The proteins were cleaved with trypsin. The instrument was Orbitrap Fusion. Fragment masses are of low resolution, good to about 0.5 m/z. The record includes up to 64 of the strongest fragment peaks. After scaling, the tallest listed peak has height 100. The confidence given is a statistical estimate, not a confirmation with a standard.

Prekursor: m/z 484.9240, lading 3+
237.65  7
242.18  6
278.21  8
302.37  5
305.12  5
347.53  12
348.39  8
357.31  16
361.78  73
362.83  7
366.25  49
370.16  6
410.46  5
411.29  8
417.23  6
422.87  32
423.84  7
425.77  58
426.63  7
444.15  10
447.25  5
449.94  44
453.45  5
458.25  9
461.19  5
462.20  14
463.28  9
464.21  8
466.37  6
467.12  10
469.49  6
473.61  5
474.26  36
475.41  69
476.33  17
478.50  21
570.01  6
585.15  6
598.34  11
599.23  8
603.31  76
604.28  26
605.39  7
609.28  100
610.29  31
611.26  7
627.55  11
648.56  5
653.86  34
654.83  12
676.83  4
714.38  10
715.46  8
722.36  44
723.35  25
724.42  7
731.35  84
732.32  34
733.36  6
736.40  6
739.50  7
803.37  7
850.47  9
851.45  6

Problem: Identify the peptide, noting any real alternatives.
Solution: KGEFFLQEPVMK
Estimated probability: 0.99

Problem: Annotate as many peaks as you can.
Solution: 609.28: b5 | 731.35: y6 | 603.31: y5 | 361.78: b6++ | 425.77: b7++ | 366.25: y6++ | 722.36: b6 | 474.26: y4 | 653.86: b11++ | 732.32: y6 iso1 | 422.87: y7++ | 610.29: b5 iso1 | 604.28: y5 iso1 | 723.35: b6 iso1 | 357.31: y6-H2O++ | 462.20: b4 | 444.15: b4-H2O | 850.47: b7 | 278.21: y2 | 237.65: y4++ | 851.45: b7 iso1 | 305.12: b5++

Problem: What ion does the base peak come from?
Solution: Peak at m/z 609.28, assigned b5: the first 5 residues (KGEFF), charge 1+.

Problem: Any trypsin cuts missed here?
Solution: The count is 1, after K1.